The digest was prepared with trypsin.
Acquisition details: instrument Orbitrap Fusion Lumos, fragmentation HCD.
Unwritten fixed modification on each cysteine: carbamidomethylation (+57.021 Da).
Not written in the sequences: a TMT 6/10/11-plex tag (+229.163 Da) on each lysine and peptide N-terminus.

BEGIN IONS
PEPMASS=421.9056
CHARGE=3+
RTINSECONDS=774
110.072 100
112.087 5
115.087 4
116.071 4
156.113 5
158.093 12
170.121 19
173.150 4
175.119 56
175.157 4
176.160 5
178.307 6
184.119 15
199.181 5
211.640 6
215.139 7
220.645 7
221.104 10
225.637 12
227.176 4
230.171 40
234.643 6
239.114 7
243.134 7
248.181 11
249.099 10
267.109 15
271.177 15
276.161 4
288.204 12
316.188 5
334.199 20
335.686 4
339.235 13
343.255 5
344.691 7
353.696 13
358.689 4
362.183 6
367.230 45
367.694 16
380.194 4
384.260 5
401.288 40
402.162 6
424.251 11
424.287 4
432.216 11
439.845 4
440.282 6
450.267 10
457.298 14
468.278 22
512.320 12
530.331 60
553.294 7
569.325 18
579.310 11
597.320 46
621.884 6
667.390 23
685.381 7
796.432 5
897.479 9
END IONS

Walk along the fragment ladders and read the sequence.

Precursor neutral mass is 1262.695 Da (m/z 421.9056, charge state 3+).

y series, read from the C-terminus, starting from water plus a proton (19.018):
y1 175.119: +156.101 = R
y2 288.204: +113.085 = L/I
y3 401.288: +113.084 = L/I
y4 530.331: +129.043 = E
y5 667.390: +137.059 = H
y6 796.432: +129.042 = E
y7 897.479: +101.047 = T
Remaining mass between the last y ion and MH+: 366.22 = H with the terminal +229.16

The b series goes from the N-terminus, and its starting value is a proton (1.007):
b1 367.230: +366.223 = H with the terminal +229.16
b2 468.278: +101.048 = T
b3 597.320: +129.042 = E

Calculated mass 1262.693 Da; matched peptide HTEHELLR. The mass differences alone cannot distinguish L from I.

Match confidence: 99%
Peak labels: 110.072 H immonium; 112.087 R-NH3 immonium; 158.093 y(1)-NH3; 175.119 y(1); 184.119 b(1)(2+); 199.181 LL-CO internal; 215.139 EL-CO internal; 225.637 b(2)-H2O(2+); 227.176 LL internal; 230.171 cleaved tag; 234.643 b(2)(2+); 239.114 EH-CO internal; 243.134 EL internal; 249.099 EH-H2O internal; 267.109 EH internal; 271.177 y(2)-NH3; 288.204 y(2); 334.199 y(5)(2+); 339.235 a(1); 358.689 b(4)-H2O(2+); 362.183 HEL-H2O internal; 367.230 b(1); 367.694 b(4)(2+); 380.194 HEL internal; 384.260 y(3)-NH3; 401.288 y(3); 432.216 b(5)(2+); 440.282 a(2); 450.267 b(2)-H2O; 468.278 b(2); 512.320 y(4)-H2O; 530.331 y(4); 569.325 a(3); 579.310 b(3)-H2O; 597.320 b(3); 667.390 y(5); 796.432 y(6); 897.479 y(7)